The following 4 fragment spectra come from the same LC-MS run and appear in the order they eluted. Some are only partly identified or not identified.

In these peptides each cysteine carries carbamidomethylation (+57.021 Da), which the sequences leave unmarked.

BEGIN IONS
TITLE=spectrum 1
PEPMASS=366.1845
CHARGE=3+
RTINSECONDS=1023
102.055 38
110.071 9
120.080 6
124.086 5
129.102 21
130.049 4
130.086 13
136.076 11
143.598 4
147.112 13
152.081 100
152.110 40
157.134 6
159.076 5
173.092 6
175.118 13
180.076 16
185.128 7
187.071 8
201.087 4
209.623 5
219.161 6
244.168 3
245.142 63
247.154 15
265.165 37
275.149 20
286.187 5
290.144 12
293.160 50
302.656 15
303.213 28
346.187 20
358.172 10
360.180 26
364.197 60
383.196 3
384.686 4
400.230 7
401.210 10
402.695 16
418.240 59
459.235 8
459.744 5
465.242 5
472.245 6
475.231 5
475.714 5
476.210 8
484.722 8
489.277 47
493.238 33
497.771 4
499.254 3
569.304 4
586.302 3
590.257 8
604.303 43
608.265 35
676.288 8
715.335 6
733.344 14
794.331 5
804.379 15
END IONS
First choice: [Acetyl]-HIAEDADRK, probability 99%
Peak identities: y1 = 147.11, y2 = 303.21, y2++ = 152.11, y3 = 418.24, y3++ = 209.62, y4 = 489.28, y4++ = 245.14, y5 = 604.30, y5++ = 302.66, y6 = 733.34, y7 = 804.38, y7++ = 402.70, y8++ = 459.24, b1 = 180.08, b2 = 293.16, b3 = 364.20, b4 = 493.24, b5 = 608.27, b7 = 794.33, b8++ = 475.71, y1-H2O = 129.10, y1-NH3 = 130.09, y2-NH3 = 286.19, y2-NH3++ = 143.60, y3-H2O = 400.23, y3-NH3 = 401.21, y4-NH3 = 472.25, y6-H2O = 715.34, y6-H2O++ = 358.17, b2-H2O = 275.15, b3-H2O = 346.19, b4-H2O = 475.23, b5-H2O = 590.26, a1 = 152.08, a2 = 265.17, a4 = 465.24, p-H2O+++ = 360.18, internal IA-CO = 157.13, internal DA-CO = 159.08, internal AE-CO = 173.09, internal IA = 185.13, internal DA = 187.07, internal AE = 201.09, immonium E = 102.06, immonium H = 110.07

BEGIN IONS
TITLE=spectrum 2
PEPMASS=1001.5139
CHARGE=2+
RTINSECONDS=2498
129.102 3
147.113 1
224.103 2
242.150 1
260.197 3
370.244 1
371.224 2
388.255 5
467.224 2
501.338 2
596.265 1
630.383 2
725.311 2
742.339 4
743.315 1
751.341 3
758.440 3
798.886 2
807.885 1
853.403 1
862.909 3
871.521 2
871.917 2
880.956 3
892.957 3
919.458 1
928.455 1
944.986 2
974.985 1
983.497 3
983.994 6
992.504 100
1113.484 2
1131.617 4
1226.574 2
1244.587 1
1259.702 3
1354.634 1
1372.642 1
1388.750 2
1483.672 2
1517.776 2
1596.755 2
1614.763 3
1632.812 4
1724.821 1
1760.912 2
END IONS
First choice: [Acetyl]-AQKDEEKMEIQEIQLK, probability 99%
Peak identities: y1 = 147.11, y2 = 260.20, y3 = 388.26, y4 = 501.34, y5 = 630.38, y6 = 758.44, y7 = 871.52, y9 = 1131.62, y10 = 1259.70, y11 = 1388.75, y12 = 1517.78, y13 = 1632.81, y14 = 1760.91, y14++ = 880.96, y15++ = 944.99, b6 = 743.32, b10 = 1244.59, b11 = 1372.64, b12++ = 751.34, b13 = 1614.76, b13++ = 807.89, b14++ = 871.92, b15++ = 928.46, y1-H2O = 129.10, y3-H2O = 370.24, y3-NH3 = 371.22, b2-H2O = 224.10, b4-H2O = 467.22, b5-H2O = 596.27, b6-H2O = 725.31, b7-H2O = 853.40, b9-H2O = 1113.48, b10-H2O = 1226.57, b11-H2O = 1354.63, b12-H2O = 1483.67, b12-H2O++ = 742.34, b13-H2O = 1596.76, b13-H2O++ = 798.89, b14-H2O = 1724.82, b14-H2O++ = 862.91, b15-H2O++ = 919.46, p-H2O++ = 992.50, internal IQ = 242.15

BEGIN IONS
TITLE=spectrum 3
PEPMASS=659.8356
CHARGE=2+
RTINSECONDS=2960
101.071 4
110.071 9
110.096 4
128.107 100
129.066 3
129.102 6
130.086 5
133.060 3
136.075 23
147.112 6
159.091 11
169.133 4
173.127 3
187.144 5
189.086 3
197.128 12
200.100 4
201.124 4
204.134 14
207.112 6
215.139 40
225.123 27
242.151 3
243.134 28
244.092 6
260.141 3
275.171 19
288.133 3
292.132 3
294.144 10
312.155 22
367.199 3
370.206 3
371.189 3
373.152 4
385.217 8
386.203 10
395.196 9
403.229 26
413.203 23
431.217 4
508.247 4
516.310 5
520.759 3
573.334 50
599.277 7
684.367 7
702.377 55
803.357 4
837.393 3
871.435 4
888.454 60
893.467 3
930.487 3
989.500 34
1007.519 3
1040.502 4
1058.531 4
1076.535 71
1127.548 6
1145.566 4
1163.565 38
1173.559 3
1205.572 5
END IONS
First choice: [Acetyl]-LSSTWEGIQAGK, probability 99%
Peak identities: y1 = 147.11, y2 = 204.13, y3 = 275.17, y4 = 403.23, y5 = 516.31, y6 = 573.33, y7 = 702.38, y8 = 888.45, y9 = 989.50, y10 = 1076.54, y11 = 1163.57, b2 = 243.13, b4 = 431.22, b7 = 803.36, y1-H2O = 129.10, y1-NH3 = 130.09, y4-H2O = 385.22, y4-NH3 = 386.20, y7-H2O = 684.37, y8-NH3 = 871.44, y10-H2O = 1058.53, b2-H2O = 225.12, b3-H2O = 312.16, b4-H2O = 413.20, b5-H2O = 599.28, a1 = 128.11, a2 = 215.14, internal AG = 129.07, internal ST = 189.09, internal IQ = 242.15, internal TW = 288.13, internal GIQA = 370.21, internal WEG = 373.15, immonium Q = 101.07, immonium W = 159.09

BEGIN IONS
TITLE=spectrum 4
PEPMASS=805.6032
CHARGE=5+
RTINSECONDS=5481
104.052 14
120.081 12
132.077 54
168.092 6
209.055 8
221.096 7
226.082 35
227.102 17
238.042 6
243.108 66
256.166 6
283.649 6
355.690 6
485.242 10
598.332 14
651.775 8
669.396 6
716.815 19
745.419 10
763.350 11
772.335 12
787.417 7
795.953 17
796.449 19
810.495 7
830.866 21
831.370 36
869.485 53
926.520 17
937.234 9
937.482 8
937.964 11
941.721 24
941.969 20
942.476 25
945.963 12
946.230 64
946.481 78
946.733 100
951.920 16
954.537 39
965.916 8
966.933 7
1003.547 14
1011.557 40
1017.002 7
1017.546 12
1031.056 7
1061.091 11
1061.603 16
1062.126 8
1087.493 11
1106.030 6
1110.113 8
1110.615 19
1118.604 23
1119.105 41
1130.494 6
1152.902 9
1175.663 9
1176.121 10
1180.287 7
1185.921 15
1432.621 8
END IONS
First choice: NQPEVDMSDRGISNMLDVNGLFTLSHITQLVLSHNK via the M+1 peak, probability 65%; NQPEVDMSDRGISNMLDVN[Deamidated]GLFTLSHITQLVLSHNK, probability 15%; NQPEVDMSDRGISN[Deamidated]MLDVNGLFTLSHITQLVLSHNK, probability 10%
Peak identities (best match): y4 = 485.24, y5 = 598.33, y13++ = 745.42, y14++ = 795.95, y15++ = 869.49, y17++ = 954.54, y18++ = 1011.56, y19++ = 1061.09, y20++ = 1118.60, b2 = 243.11, b14++ = 772.34, b17++ = 951.92, b2-NH3 = 226.08, immonium M = 104.05, immonium F = 120.08, y14++ 13C = 796.45, y20++ 13C = 1119.11

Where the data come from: Species of origin: Homo sapiens. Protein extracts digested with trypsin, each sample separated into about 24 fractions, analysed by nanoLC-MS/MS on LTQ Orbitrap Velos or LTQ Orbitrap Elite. Proteolysis: trypsin. The experiment used HCD for fragmentation.